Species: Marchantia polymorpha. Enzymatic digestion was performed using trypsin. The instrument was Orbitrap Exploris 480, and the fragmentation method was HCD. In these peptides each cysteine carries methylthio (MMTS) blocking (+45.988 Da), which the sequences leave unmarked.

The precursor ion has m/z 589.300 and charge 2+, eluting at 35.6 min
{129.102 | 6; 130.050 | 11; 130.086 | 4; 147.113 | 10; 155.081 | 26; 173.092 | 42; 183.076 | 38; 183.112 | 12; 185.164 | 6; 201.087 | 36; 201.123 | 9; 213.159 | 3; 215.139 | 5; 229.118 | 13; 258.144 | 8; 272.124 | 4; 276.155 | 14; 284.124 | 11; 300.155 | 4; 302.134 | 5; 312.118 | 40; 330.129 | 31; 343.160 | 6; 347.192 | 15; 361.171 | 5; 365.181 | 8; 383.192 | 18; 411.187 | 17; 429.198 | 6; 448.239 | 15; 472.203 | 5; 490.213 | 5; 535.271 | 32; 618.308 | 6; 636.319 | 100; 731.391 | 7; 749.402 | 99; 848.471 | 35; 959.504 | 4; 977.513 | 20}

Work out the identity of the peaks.
147.113 -> y(1) | 276.155 -> y(2) | 347.192 -> y(3) | 448.239 -> y(4) | 535.271 -> y(5) | 636.319 -> y(6) | 749.402 -> y(7) | 848.471 -> y(8) | 977.513 -> y(9) | 201.087 -> b(2) | 330.129 -> b(3) | 429.198 -> b(4) | 129.102 -> y(1)-H2O | 130.086 -> y(1)-NH3 | 258.144 -> y(2)-H2O | 618.308 -> y(6)-H2O | 731.391 -> y(7)-H2O | 959.504 -> y(9)-H2O | 183.076 -> b(2)-H2O | 312.118 -> b(3)-H2O | 411.187 -> b(4)-H2O | 173.092 -> a(2) | 302.134 -> a(3) | 185.164 -> int. VI-CO | 201.123 -> int. EV-CO | 213.159 -> int. VI | 215.139 -> int. IT | 229.118 -> int. EV | 300.155 -> int. AEV | 361.171 -> int. TSTA

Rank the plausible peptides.
EAEVITSTAEK (99%)

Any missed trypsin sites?
No.

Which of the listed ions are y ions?
y1, y2, y3, y4, y5, y6, y7, y8 and y9.

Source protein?
Uncharacterized protein (MARPO_0081s0068, A0A2R6WKH0), residues 2713 to 2723.